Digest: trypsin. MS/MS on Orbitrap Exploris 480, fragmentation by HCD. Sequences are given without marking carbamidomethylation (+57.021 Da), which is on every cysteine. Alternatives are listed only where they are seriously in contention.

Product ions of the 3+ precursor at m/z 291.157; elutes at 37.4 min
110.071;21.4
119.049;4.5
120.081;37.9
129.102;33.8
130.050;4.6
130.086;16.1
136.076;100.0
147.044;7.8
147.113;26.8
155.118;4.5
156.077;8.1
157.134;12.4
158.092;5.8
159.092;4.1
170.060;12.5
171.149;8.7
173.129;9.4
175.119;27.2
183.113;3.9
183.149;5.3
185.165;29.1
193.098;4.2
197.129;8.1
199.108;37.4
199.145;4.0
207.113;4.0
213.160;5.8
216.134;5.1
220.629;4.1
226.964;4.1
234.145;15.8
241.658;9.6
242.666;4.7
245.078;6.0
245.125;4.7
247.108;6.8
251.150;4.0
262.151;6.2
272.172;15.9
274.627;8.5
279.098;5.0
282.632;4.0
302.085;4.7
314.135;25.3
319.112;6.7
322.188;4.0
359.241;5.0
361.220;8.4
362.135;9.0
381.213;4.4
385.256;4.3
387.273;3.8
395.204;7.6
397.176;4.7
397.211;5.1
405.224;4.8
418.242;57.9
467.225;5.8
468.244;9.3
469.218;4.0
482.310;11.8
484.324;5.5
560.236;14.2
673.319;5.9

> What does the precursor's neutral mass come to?
First m/z − 1.00728, then × 3: 870.449 Da.

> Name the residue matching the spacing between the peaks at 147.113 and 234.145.
The difference is 87.032, which corresponds to serine (S), residue mass 87.032.

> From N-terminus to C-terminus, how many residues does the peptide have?
Peptide length = 7 residues.

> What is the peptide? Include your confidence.
VVEFYSK (prob. 0.85)

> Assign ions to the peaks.
mz,ion
120.081,Imm-F
129.102,y1-H2O
130.086,y1-NH3
136.076,Imm-Y
147.113,y1
171.149,a2
199.108,y3²⁺
199.145,b2
216.134,y2-H2O
234.145,y2
397.211,y3
673.319,y5

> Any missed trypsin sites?
Missed sites: 0.

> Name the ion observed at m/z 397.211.
The signal at m/z 397.211 corresponds to y3, namely the last 3 residues (YSK), charge 1+.